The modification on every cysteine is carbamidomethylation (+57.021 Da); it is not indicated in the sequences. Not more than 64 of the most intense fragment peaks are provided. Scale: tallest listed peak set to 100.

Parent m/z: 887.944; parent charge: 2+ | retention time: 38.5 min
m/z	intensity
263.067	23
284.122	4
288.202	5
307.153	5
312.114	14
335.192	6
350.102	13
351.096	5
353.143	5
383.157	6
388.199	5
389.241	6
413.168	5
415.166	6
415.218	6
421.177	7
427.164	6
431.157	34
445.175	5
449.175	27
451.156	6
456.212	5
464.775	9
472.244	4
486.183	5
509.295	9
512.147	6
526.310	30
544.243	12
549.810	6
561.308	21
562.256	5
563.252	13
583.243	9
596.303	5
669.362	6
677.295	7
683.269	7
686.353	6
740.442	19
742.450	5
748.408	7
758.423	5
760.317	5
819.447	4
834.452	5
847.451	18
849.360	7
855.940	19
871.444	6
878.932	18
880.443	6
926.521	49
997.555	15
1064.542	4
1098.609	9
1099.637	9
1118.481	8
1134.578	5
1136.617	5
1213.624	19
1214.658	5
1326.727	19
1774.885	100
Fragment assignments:
288.20	y(2)
526.31	y(4)
740.44	y(6)
926.52	y(7)
997.56	y(8)
1098.61	y(9)
549.81	y(9)²⁺
1213.62	y(10)
1326.73	y(11)
263.07	b(2)
350.10	b(3)
449.18	b(4)
562.26	b(5)
849.36	b(8)
748.41	y(13)-NH3²⁺
431.16	b(4)-H2O
544.24	b(5)-H2O
760.32	b(7)-H2O
1118.48	b(10)-H2O
421.18	a(4)
855.94	prec-CH4SO²⁺
878.93	prec-H2O²⁺
1774.89	prec
415.22	int(DSVI)
Leading candidate: M(ox)DSVIDTAWTIHTLR (99%)
Mods: oxidation on M1
Molecular formula: C77H123N21O25S
Monoisotopic mass: 1773.8720 Da
Cleavages seen: 10 of 14
Observed mass: 1773.873 Da
Termini: one end was not made by the enzyme
Order not fixed by the main ion series: M1-D2, T10-I11, H12-T13, L14-R15

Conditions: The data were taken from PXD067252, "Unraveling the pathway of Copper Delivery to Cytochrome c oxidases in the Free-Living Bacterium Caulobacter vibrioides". Species sampled: Caulobacter vibrioides NA1000. Experimental condition: strain: NA1000; material: whole cells. Digestion of the proteins employed trypsin. The spectra were recorded on timsTOF Pro.